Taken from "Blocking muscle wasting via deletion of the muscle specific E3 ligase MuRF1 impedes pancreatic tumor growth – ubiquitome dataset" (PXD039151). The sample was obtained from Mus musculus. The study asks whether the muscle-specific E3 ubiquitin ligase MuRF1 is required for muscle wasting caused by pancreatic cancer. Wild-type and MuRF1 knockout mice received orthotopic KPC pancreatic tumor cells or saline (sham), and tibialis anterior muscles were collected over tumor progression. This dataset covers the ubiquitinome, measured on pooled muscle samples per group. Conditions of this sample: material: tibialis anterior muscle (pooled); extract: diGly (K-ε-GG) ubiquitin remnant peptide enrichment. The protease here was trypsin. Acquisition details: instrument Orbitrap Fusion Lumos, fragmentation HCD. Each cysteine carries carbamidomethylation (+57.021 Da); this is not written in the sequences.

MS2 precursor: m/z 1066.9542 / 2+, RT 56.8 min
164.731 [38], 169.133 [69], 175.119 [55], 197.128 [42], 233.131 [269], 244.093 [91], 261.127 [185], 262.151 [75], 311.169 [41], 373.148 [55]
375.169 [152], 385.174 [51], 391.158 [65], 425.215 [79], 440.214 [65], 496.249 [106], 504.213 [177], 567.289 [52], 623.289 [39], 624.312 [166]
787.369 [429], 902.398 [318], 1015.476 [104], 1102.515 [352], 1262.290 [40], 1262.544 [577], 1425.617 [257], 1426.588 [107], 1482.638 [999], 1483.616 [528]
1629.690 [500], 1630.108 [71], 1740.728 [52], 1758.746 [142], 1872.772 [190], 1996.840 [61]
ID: M(ox)INEFGYCSLDYGAAYSR
Match probability: 99%
Molecular formula: C93H133N23O31S2
Calculated mass: 2131.8979 Da
Precursor error: -1.9 ppm
Explained intensity: 85%
Interpreted peaks:
- 175.119: y1
- 197.128: b2-CH4SO
- 233.131: a2
- 244.093: internal NE
- 261.127: b2
- 262.151: y2
- 311.169: b3-CH4SO
- 373.148: internal NEF-H2O
- 375.169: b3
- 391.158: internal NEF
- 425.215: y3
- 440.214: b4-CH4SO
- 496.249: y4
- 504.213: b4
- 567.289: y5
- 624.312: y6
- 787.369: y7
- 902.398: y8
- 1015.476: y9
- 1102.515: y10
- 1262.544: y11
- 1425.617: y12
- 1482.638: y13
- 1629.690: y14
- 1740.728: y15-H2O
- 1758.746: y15
- 1872.772: y16